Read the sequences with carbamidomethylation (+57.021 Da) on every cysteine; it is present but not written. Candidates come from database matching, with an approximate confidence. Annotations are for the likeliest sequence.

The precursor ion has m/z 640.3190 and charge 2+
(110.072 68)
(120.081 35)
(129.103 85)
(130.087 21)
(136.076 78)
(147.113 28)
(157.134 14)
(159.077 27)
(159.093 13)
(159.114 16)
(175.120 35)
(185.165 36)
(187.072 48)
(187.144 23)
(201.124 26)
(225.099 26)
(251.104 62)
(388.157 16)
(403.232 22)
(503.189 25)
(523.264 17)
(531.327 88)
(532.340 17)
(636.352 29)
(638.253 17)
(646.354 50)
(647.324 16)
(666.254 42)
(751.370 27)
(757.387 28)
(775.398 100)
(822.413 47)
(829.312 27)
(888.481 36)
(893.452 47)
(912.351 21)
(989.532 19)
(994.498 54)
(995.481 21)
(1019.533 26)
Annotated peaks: {"120.08": "Imm-F", "159.08": "a(2)", "175.12": "y(1)", "187.07": "b(2)", "523.26": "y(4)", "636.35": "y(5)", "751.37": "y(6)", "822.41": "y(7)", "893.45": "y(8)", "994.50": "y(9)"}
Leading candidate: GEVTAADLFNSR
Certainty: very high, 99%
Molecular formula: C54H86N16O20
Precursor error: +2.4 ppm
Bonds covered: 8 of 11
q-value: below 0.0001
Order not shown by the fragments: G1-E2, F9-S11

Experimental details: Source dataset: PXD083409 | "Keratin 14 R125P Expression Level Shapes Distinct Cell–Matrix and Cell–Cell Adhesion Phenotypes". Material from Homo sapiens was analysed. Experimental condition: material: integrin adhesion complexes from keratinocytes; time: 72 h culture; extract: DTBP-crosslinked integrin adhesion complex isolation, in-gel trypsin digestion. Digestion: trypsin. Instrument = Q Exactive HF.